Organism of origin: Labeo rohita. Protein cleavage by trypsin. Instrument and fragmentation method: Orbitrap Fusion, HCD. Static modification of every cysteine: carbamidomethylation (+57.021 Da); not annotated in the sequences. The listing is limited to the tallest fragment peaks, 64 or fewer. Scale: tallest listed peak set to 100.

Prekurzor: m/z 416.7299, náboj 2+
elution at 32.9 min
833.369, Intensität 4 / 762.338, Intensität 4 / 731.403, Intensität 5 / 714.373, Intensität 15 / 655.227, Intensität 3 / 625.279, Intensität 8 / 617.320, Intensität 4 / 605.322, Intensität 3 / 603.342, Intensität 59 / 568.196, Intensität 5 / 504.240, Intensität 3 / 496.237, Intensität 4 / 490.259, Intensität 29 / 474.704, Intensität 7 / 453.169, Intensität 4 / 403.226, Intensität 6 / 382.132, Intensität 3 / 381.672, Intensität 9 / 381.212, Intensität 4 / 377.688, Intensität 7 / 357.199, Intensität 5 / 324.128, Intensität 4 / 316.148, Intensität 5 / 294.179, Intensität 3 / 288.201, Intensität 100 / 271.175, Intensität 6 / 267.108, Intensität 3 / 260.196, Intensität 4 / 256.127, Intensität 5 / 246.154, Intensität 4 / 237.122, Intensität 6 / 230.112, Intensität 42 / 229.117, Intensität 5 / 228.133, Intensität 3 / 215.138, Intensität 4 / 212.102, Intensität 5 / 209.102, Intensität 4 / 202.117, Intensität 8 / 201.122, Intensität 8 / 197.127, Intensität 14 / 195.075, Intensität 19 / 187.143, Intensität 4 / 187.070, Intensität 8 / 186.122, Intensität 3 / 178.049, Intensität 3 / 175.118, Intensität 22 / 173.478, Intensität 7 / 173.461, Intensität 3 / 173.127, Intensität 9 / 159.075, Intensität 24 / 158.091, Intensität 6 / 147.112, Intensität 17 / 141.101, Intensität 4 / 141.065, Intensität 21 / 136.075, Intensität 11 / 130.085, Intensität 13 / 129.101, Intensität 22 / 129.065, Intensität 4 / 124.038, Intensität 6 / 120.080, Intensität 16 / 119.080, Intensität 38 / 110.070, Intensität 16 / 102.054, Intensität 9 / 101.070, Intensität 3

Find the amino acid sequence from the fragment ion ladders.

Converting the precursor at m/z 416.7299 (2+) to neutral mass gives 831.445 Da.

y ions: C-terminus first, starting mass water plus a proton (19.018):
y1 175.118: +156.100 = R
y2 288.201: +113.083 = L/I
y3 403.226: +115.025 = D
y4 490.259: +87.033 = S
y5 603.342: +113.083 = L/I
y6 731.403: +128.061 = Q
From the final y ion to the full peptide (MH+): 101.05 = T

TQISDLR matches; calculated mass 831.445 Da. The masses do not tell L from I, so that choice is not read from the ladders.

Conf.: very strong
Ion assignments:
101.07  imm. Q
158.09  y1-17
173.13  internal-IS-28
175.12  y1
201.12  internal-IS
202.12  a2
212.10  b2-18
229.12  internal-DL
230.11  b2
237.12  y4-17^2
271.18  y2-17
288.20  y2
316.15  internal-ISD
357.20  y6-18^2
403.23  y3
490.26  y4
603.34  y5
714.37  y6-17
731.40  y6
Apparently also in the isolation window: GEIDAHEDSFK [z=3] - y1 147.11, b2 187.07, y2 294.18, y3 381.21, y4 496.24, y5 625.28, y6 762.34, y7 833.37